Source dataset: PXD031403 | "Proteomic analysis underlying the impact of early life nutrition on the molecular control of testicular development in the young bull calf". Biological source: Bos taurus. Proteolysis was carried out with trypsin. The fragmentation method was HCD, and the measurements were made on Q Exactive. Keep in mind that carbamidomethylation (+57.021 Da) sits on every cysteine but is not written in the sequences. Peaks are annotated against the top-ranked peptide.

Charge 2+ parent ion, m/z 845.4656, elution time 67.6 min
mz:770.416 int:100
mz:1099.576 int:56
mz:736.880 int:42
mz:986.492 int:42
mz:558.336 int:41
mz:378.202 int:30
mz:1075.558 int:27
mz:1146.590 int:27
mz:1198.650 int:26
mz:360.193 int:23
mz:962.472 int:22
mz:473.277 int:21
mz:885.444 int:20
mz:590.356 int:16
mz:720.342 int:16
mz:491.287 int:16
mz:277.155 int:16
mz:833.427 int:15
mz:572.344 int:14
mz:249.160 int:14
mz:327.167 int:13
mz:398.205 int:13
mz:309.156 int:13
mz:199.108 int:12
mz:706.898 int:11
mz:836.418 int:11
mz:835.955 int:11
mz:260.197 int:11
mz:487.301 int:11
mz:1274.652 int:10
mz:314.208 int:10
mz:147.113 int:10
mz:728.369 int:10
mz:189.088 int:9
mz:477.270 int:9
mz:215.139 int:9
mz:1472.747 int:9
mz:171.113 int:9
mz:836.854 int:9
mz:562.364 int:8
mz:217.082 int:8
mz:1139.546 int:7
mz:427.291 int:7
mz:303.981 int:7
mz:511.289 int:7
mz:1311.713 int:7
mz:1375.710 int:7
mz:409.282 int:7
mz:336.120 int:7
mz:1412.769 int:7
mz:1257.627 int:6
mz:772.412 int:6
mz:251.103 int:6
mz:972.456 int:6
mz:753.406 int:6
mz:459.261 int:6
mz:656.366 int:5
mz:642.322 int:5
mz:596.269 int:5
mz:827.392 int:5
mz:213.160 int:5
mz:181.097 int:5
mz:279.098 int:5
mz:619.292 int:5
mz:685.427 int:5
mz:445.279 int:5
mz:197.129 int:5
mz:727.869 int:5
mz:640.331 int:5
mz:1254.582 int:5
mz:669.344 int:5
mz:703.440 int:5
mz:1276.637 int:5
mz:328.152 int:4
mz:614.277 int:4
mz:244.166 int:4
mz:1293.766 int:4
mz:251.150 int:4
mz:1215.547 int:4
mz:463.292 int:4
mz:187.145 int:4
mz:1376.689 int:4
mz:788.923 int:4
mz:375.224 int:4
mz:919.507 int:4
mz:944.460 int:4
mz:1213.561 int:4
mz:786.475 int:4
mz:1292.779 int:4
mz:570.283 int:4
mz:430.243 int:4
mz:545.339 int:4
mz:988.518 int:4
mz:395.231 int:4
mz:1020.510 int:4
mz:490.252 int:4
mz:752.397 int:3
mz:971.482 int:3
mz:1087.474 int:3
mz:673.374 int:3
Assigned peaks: y1 (147.11); internal-TL-CO (187.15); internal-TL-H2O (197.13); internal-LV (213.16); internal-TL (215.14); a2 (249.16); b2 (277.16); internal-TLV (314.21); b3-H2O (360.19); b3 (378.20); internal-TLVL (427.29); a4 (463.29); b4-H2O (473.28); internal-YTLV (477.27); y4 (487.30); b4 (491.29); y5 (558.34); a5 (562.36); b5-H2O (572.34); b5 (590.36); y12^2 (656.37); b6-H2O (685.43); b6 (703.44); y13^2 (706.90); y7 (770.42); b7-H2O (786.48); prec-H2O^2 (835.96); y8 (885.44); b8 (919.51); y9 (986.49); y10 (1099.58); y11 (1198.65); y13 (1412.77)
Assignment: LYTLVLTDPDAPSRK isolated at M+1
Assignment confidence: fairly high
Modifications: none | Monoisotopic mass: 1687.9145 Da | Bonds covered: 10 of 14 | Neutral mass: 1688.917 Da (M+1 peak) | Stretches of unproven order: L1-Y2, P9-D10, P12-R14
Further peaks fit a co-eluting peptide: SEPTQALELTEDDIK/2 at m/z 844.92, with b2 (217.08); y2 (260.20); y3 (375.22); y4 (490.25); b6 (614.28); y5 (619.29); y6 (720.34); y7 (833.43); y8 (962.47); y9 (1075.56); y10 (1146.59); y11 (1274.65); y13 (1472.75)